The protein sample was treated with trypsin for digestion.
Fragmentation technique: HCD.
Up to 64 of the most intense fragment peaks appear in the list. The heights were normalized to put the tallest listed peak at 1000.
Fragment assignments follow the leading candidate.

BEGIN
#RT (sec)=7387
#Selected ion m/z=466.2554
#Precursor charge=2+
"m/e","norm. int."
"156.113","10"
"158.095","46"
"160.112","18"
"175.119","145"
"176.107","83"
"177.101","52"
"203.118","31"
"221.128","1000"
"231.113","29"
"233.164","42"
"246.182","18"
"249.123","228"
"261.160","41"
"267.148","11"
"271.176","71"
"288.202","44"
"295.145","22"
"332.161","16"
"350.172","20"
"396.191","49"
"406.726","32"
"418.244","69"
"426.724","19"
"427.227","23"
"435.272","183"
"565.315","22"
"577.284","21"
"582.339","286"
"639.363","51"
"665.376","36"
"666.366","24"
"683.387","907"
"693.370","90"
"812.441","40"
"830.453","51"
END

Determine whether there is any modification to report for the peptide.
No modifications to list.

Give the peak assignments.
[(175.119, "y1 +R"), (288.202, "y2 +L"), (435.272, "y3 +F"), (582.339, "y4 +F"), (683.387, "y5 +T"), (830.453, "y6 +F"), (249.123, "b2 +TF"), (350.172, "b3 +T"), (271.176, "y2-NH3"), (418.244, "y3-NH3"), (565.315, "y4-NH3"), (665.376, "y5-H2O"), (666.366, "y5-NH3"), (812.441, "y6-H2O"), (406.726, "y6-H2O++"), (231.113, "b2-H2O"), (332.161, "b3-H2O"), (221.128, "a2"), (233.164, "int. FL-CO"), (261.160, "int. FL"), (267.148, "int. FF-CO"), (295.145, "int. FF"), (396.191, "int. FTF")]

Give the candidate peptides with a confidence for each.
TFTFFLR (prob. 0.99)

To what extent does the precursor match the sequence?
-0.1 ppm, based on a calculated m/z of 466.2554.

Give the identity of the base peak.
The signal at m/z 221.128 is annotated a2: the first 2 residues (TF), charge 1+, minus CO.

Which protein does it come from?
Peptide ABC transporter substrate-binding protein (AZI86_08385, A0A150WS45, Bdellovibrio bacteriovorus), residues 92 to 98 (not unique: other genes encoding it, 1).

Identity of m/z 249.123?
The peak at m/z 249.123 is b2: the first 2 residues (TF), charge 1+.